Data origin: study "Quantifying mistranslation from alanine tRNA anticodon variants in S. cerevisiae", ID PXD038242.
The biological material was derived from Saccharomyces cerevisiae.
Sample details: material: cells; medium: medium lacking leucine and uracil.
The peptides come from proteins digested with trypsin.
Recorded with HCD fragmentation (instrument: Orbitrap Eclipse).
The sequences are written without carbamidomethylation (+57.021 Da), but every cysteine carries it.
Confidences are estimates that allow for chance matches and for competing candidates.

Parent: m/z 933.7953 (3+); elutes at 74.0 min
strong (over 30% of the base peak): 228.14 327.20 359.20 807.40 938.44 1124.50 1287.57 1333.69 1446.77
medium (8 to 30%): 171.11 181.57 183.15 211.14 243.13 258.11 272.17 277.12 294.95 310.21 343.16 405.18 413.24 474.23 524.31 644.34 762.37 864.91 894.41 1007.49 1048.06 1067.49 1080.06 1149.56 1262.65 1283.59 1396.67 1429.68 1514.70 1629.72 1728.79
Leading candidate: AVLEYGEPIVVDGK(+42.01)YGEMYK(+42.01)DSPR (confidence 0.90)
Formula: C126H191N29O41S | Intensity explained: 63% | Taxon: Saccharomyces cerevisiae | Observed mass: 2798.364 Da
Fragment assignments:
171.11 b2
183.15 PI-CO internal
211.14 PI internal
228.14 GK(+42.01) internal
243.13 LE internal
272.17 y2
310.21 PIV internal
343.16 DGK(+42.01) internal
359.20 y3
413.24 b4
474.23 y4
524.31 PIVVD internal
644.34 y5
762.37 b7
807.40 y6
864.91 y14(2+)
938.44 y7
1067.49 y8
1124.50 y9
1287.57 y10
1514.70 y12
1629.72 y13
1728.79 y14